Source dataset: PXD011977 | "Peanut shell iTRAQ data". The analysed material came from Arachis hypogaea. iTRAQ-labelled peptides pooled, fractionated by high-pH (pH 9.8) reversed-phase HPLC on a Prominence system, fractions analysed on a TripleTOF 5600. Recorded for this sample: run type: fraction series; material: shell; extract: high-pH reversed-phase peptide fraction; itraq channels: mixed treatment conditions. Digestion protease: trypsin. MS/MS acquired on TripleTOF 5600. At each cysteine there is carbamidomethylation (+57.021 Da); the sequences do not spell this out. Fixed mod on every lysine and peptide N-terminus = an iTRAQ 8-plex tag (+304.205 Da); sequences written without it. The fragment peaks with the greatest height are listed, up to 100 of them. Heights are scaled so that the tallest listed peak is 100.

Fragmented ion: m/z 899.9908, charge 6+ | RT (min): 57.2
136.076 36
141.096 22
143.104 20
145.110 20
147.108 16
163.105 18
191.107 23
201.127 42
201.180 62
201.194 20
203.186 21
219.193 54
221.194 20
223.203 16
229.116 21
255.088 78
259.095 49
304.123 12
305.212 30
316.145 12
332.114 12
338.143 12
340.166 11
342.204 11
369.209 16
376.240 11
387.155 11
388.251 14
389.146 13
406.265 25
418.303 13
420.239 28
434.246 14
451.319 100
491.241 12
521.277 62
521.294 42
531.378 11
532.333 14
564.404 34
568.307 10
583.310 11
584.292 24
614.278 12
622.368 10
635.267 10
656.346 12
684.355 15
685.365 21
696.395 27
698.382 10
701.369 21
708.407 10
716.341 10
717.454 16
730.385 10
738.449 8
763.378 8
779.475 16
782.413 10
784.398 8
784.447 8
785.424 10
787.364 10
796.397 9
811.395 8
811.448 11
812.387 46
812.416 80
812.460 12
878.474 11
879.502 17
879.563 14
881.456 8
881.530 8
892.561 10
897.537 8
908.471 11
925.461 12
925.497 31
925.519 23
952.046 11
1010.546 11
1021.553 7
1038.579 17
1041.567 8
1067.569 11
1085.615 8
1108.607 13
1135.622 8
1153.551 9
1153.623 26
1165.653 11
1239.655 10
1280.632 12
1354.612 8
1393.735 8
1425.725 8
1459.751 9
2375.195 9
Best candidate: TDYQLIDISEDGFVSLLTENGNTKDDLRLPTDDSLLSQIK - very likely
Theoretical neutral mass: 5393.8498 Da | Organism: Arachis hypogaea | Order taken from the database: I8-V14, S15-D26, L27-L35, L36-Q38
Peak identities: Imm-Y at 136.076; intact tag at 305.212; int. LID at 342.204; b1 at 406.265; y1 at 451.319; b2 at 521.294; y2 at 564.404; a3 at 656.346; b3 at 684.355; b4 at 812.416; y5 at 892.561; b5-NH3 at 908.471; b5 at 925.497; y14^2 at 952.046; b6-NH3 at 1021.553; b6 at 1038.579; b7 at 1153.623; y26^3 at 1165.653